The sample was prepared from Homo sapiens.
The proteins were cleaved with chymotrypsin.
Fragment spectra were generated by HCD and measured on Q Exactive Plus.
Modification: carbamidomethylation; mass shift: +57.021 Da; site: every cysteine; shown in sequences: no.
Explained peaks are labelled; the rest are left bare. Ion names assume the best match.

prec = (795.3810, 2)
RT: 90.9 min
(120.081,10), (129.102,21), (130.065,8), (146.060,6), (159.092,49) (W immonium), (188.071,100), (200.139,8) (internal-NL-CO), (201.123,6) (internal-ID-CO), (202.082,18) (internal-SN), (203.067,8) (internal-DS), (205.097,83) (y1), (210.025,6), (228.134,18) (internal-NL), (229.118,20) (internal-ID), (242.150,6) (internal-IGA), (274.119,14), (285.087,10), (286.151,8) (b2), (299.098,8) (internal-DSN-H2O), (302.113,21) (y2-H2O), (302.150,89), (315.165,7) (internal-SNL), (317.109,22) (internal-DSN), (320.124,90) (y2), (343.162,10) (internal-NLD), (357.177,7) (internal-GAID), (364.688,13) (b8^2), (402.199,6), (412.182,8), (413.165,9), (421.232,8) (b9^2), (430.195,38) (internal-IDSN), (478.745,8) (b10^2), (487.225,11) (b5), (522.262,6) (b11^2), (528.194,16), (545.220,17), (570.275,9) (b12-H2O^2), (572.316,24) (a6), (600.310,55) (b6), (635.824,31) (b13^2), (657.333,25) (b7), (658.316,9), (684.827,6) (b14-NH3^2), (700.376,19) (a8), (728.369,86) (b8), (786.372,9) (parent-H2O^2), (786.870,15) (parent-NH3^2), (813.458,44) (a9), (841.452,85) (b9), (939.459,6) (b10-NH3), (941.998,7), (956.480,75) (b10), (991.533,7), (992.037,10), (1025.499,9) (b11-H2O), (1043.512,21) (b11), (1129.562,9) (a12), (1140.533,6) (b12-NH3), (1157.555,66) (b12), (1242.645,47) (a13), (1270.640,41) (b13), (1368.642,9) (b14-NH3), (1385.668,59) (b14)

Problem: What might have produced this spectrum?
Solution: REGSGIGAIDSNLDW
Confidence: firm, 99%